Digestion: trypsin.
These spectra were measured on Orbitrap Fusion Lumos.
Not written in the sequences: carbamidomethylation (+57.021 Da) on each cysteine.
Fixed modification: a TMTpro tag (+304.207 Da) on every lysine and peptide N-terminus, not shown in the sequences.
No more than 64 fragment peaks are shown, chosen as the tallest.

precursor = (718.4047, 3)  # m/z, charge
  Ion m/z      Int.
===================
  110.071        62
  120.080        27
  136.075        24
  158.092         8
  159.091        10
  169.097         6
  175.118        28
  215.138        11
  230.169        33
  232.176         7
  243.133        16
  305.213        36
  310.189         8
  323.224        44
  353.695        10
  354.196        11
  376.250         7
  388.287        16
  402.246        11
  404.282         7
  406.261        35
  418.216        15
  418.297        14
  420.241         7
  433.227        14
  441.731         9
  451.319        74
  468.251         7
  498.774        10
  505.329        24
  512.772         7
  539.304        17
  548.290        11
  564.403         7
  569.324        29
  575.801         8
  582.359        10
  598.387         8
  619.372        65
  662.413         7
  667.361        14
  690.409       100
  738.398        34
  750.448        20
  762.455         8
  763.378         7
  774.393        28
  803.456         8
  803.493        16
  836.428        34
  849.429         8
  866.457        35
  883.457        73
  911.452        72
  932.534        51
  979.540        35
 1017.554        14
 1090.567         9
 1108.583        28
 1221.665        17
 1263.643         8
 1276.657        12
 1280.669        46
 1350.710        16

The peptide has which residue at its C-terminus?
Arginine, symbol R.

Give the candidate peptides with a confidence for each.
TVNALEIELQAQHNLR
Probability correct: 99%

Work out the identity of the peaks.
175.118 -> y1, 402.246 -> y3, 539.304 -> y4, 667.361 -> y5, 738.398 -> y6, 866.457 -> y7, 979.540 -> y8, 1108.583 -> y9, 1221.665 -> y10, 1350.710 -> y11, 406.261 -> b1, 505.329 -> b2, 619.372 -> b3, 690.409 -> b4, 803.493 -> b5, 932.534 -> b6, 158.092 -> y1-NH3, 849.429 -> y7-NH3, 1090.567 -> y9-H2O, 662.413 -> a4, 215.138 -> int(LE-CO), 243.133 -> int(LE), 110.071 -> immonium H, 305.213 -> cleaved tag

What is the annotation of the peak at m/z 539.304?
The signal at m/z 539.304 corresponds to y4, namely the last 4 residues (HNLR), charge 1+.